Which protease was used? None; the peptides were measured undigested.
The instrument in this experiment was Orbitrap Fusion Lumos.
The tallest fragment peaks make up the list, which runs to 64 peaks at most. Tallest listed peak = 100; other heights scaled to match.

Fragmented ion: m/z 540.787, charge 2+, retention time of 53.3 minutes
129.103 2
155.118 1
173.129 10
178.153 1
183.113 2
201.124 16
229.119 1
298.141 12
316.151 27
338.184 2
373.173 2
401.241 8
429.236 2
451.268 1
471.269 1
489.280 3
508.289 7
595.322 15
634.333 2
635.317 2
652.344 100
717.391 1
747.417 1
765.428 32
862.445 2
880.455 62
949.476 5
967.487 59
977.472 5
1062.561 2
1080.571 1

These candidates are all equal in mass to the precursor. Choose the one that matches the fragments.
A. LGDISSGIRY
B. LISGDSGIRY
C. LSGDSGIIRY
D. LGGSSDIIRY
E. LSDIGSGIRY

E.

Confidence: 99%
Assigned peaks: 652.344 [y6], 880.455 [y8], 967.487 [y9], 765.428 [y7], 316.151 [b3], 201.124 [b2], 595.322 [y5], 298.141 [b3-H2O], 173.129 [a2], 401.241 [a4], 508.289 [y4], 949.476 [y9-H2O], 338.184 [y2], 373.173 [internal SDIG], 183.113 [b2-H2O], 634.333 [y6-H2O], 429.236 [b4], 862.445 [y8-H2O], 635.317 [y6-NH3], 229.119 [internal DI], 1080.571 [p], 451.268 [y3], 747.417 [y7-H2O]